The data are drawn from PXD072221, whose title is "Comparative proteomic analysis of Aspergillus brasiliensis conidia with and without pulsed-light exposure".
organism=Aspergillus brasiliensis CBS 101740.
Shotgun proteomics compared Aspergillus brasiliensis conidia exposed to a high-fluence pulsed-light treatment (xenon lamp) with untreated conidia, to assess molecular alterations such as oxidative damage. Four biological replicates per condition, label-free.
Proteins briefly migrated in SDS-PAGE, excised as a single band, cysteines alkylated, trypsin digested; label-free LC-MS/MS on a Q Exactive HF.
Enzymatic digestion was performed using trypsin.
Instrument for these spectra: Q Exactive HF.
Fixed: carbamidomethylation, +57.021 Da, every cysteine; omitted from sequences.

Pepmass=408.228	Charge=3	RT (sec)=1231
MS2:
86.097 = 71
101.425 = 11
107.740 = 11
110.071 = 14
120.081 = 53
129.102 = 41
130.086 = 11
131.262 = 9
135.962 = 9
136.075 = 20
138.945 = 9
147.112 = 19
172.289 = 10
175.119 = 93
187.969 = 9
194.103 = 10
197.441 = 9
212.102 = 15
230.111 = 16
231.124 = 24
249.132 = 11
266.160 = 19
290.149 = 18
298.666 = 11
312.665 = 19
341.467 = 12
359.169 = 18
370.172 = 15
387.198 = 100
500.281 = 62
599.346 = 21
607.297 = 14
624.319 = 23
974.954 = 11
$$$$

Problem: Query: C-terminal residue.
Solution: R = arginine.

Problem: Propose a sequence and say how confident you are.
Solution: KHPNFVLPDR (confident, 99%)

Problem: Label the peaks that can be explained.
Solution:
175.119  y(1)
290.149  y(2)
387.198  y(3)
194.103  y(3)(2+)
500.281  y(4)
599.346  y(5)
266.160  b(2)
624.319  b(5)
312.665  b(5)(2+)
370.172  y(3)-NH3
249.132  b(2)-NH3
607.297  b(5)-NH3
212.102  int PN
359.169  int PNF
86.097  imm L/I
110.071  imm H
120.081  imm F

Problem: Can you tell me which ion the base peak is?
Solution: At m/z 387.198 the ion is y(3), which denotes the last 3 residues (PDR), charge 1+.

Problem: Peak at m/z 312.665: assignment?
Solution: The peak at m/z 312.665 belongs to b(5)(2+), i.e. the first 5 residues (KHPNF), charge 2+.